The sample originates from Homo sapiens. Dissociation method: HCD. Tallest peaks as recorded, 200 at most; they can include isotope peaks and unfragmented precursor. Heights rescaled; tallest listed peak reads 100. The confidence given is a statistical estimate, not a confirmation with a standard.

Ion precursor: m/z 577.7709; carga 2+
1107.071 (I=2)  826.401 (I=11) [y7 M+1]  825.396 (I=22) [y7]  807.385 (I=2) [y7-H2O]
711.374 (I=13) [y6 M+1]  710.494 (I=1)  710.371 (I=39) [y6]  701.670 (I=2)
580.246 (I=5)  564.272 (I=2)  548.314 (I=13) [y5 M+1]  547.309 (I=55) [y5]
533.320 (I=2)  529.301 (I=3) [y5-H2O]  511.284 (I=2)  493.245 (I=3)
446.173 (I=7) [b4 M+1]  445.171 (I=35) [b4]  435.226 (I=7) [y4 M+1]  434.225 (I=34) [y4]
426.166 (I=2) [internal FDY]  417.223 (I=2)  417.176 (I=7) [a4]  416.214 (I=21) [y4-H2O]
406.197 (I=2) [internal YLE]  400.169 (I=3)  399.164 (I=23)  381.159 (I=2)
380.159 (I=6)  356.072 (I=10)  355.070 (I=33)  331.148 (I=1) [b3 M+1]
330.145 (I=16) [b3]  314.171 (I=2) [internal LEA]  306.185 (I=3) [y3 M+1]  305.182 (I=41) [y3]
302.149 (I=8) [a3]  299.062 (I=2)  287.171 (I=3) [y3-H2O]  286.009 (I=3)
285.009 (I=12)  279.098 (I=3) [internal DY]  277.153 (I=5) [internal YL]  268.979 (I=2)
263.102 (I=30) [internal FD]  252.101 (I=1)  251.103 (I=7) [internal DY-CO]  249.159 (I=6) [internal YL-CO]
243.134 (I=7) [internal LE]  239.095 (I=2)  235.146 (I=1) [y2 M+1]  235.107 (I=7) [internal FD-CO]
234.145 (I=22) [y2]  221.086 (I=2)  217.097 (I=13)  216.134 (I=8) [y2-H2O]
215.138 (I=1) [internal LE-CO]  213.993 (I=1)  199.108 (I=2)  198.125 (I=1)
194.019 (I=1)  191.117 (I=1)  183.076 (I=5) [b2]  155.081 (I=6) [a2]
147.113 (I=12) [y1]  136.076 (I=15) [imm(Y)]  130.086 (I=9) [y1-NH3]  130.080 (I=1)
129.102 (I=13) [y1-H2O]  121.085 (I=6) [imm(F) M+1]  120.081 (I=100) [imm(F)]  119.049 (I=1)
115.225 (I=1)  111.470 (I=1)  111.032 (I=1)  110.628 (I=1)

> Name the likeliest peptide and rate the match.
(-17.03)-QAFDYLEASK, very high, 99%